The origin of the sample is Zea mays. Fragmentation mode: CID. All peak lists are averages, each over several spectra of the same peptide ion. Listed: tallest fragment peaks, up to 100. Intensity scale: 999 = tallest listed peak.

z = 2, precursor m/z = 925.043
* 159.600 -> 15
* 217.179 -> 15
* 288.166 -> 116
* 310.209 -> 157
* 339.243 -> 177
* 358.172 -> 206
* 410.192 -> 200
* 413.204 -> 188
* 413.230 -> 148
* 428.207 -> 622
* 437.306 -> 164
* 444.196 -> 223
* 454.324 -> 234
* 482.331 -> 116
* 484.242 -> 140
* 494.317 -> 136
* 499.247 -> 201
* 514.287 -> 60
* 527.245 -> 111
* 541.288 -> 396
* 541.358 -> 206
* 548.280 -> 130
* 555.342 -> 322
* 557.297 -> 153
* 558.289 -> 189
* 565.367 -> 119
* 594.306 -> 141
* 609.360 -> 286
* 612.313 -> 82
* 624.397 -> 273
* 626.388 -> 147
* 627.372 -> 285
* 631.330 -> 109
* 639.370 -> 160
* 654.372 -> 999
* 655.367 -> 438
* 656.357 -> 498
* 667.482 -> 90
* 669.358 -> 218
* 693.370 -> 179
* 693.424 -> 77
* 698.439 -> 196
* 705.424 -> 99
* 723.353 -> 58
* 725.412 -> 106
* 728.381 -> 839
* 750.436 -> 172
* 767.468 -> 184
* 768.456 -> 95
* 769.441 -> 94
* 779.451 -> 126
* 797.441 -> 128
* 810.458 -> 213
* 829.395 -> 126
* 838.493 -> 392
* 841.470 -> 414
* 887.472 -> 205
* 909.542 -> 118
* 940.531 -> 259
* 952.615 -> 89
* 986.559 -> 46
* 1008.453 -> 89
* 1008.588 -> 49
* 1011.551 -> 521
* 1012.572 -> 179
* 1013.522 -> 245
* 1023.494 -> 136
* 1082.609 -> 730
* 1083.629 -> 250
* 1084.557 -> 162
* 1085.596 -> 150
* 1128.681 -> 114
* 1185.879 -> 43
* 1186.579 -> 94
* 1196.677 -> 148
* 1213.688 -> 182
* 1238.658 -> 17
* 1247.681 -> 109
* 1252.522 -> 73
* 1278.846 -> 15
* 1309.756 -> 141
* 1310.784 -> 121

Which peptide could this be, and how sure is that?
GADAILLIAAVLPDLDIR 99%

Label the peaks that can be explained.
  310.209 internal VLP
  410.192 b5-H2O
  413.230 internal DAIL
  428.207 b5
  541.288 b6
  631.330 y5
  654.372 b7
  655.367 b7 13C
  728.381 y6
  767.468 b8
  838.493 b9
  841.470 y7
  909.542 b10
  940.531 y8
  1008.588 b11
  1011.551 y9
  1012.572 y9 13C
  1082.609 y10
  1083.629 y10 13C